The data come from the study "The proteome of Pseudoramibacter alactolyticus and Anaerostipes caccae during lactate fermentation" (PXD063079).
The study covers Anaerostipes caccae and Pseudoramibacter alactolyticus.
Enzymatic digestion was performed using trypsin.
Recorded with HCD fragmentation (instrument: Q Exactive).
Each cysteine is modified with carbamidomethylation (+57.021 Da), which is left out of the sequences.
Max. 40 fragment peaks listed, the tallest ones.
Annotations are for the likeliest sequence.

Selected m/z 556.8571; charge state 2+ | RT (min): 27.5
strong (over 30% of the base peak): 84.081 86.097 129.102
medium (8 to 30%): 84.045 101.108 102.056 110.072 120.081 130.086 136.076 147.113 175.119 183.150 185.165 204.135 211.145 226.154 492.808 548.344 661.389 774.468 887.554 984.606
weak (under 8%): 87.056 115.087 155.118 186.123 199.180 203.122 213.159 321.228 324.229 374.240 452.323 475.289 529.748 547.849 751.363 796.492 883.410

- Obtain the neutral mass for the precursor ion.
  It is 1111.700 Da, since (m/z − 1.00728) × 2 gives that value.

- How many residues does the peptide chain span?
  Length: 11 residues.

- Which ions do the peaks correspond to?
  imm(K-NH3) 84.081, imm(L/I) 86.097, a1 101.108, y1-H2O 129.102, y1-NH3 130.086, y1 147.113, int. PL-CO 183.150, y2-H2O 186.123, y2 204.135, int. PL 211.145, b2 226.154, b3-H2O 321.228, int. PLI 324.229, y4 374.240, b4 452.323, y5 475.289, y10²⁺ 492.808, precursor-H2O²⁺ 547.849, precursor-NH3²⁺ 548.344, y7 661.389, y8 774.468, b8 796.492, y9 887.554, y10 984.606

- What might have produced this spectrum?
  1. KPLISVTGIGK [0.99]

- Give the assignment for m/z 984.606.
  The signal at m/z 984.606 is annotated y10: the last 10 residues (PLISVTGIGK), charge 1+.

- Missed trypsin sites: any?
  Count: 0.

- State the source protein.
  Hydrogenase maturation factor (ANACAC_02012, B0MEL7, Anaerostipes caccae), residues 82 to 92.

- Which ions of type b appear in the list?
  b2, b4 and b8.